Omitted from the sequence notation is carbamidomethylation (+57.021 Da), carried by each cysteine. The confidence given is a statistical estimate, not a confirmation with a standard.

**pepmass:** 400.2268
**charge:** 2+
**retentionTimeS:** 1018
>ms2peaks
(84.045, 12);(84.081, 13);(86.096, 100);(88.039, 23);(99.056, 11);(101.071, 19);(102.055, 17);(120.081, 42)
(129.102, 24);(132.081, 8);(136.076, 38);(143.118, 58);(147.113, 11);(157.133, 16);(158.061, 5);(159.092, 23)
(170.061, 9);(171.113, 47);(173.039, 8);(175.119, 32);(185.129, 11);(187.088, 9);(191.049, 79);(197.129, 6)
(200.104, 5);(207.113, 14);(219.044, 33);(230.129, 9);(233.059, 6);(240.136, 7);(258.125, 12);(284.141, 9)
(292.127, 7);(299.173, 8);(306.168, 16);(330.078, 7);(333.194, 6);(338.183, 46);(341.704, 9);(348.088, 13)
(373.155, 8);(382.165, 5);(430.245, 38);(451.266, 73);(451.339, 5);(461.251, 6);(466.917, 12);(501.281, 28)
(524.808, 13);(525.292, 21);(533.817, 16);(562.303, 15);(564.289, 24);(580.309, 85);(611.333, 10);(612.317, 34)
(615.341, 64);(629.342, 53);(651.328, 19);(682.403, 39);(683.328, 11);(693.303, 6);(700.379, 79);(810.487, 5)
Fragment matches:
147.113,y1
333.194,y2
430.245,y3
501.281,y4
629.342,y5
700.379,y6
171.113,b2
299.173,b3
129.102,y1-18
612.317,y5-17
143.118,a2
84.045,immonium Q-17
84.081,immonium K-17
101.071,immonium Q
159.092,immonium W
Peptide: VAQAPWK
Reliability: confident
PTMs: none | Calculated monoisotopic mass: 798.4388 Da | Matched intensity: 30% | Backbone bonds with an ion: 6 of 6 | From protein: Carbamoyl-phosphate synthase [ammonia], mitochondrial (Cps1, Q8C196)

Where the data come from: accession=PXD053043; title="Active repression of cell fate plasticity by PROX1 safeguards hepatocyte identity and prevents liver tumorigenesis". Sample organism: Mus musculus. Sample details: strain: C57BL/6N; extract: nuclear lysate immunoprecipitation. The peptides come from proteins digested with trypsin. MS instrument: Orbitrap Exploris 480 | fragmentation: HCD.